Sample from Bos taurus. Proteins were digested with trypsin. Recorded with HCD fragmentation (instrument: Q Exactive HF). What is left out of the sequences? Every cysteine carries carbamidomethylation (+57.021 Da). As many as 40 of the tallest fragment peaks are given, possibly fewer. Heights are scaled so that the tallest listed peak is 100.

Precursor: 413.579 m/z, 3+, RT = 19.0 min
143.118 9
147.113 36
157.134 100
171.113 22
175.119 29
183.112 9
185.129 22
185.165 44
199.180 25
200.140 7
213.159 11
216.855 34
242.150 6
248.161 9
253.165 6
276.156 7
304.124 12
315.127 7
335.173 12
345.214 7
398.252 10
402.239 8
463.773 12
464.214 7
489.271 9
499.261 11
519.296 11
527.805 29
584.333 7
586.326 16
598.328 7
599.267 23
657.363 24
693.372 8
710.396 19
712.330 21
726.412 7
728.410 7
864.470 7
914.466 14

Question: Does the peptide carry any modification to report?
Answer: No modification to report.

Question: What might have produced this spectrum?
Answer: ALQIRPASGPTK
Conf.: 0.99
Alternative assignments: n/a

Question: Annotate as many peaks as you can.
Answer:
  147.113 y1
  248.161 y2
  345.214 y3
  402.239 y4
  489.271 y5
  657.363 y7
  463.773 y9++
  527.805 y10++
  185.129 b2
  519.296 y10-NH3++
  157.134 a2
  398.252 internal-QIR

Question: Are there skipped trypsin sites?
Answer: The peptide contains none.

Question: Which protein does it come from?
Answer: Treacle ribosome biosis factor 1 (TCOF1, E1BHU1), residues 510 to 521.